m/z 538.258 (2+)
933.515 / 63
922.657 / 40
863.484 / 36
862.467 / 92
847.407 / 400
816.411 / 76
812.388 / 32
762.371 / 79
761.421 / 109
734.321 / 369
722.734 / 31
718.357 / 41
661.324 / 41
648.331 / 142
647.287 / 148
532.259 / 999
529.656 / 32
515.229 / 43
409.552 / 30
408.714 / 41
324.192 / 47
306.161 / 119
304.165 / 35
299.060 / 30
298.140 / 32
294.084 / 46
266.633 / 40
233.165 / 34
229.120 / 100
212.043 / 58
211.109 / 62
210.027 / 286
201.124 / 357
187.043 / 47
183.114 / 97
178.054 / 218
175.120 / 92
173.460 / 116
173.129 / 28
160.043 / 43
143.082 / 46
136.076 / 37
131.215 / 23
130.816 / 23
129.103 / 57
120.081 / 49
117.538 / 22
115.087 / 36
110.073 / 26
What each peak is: {"y1 +R": 175.120, "y2 +M": 306.161, "y4 +PE": 532.259, "y4^2": 266.633, "y5 +D": 647.287, "y6 +S": 734.321, "y7 +L": 847.407, "b2 +EV": 229.120, "y4-17": 515.229, "b2-18": 211.109, "b3-18": 324.192, "a2": 201.124}
Putative peptide: EVLSDPEMR
How sure: firm
Modifications: none; Theoretical neutral mass: 1074.5016 Da; Explained intensity: 55%

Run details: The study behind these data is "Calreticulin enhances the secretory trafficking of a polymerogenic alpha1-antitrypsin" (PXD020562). The origin of the sample is Homo sapiens. Conditions of this sample: strain: Huh7.5; material: hepatoma cells; treatment: transfected with eYFP-ATZ; extract: GFP-Trap pull-down of eYFP-ATZ. Protease for the digest: trypsin. Acquired with HCD fragmentation.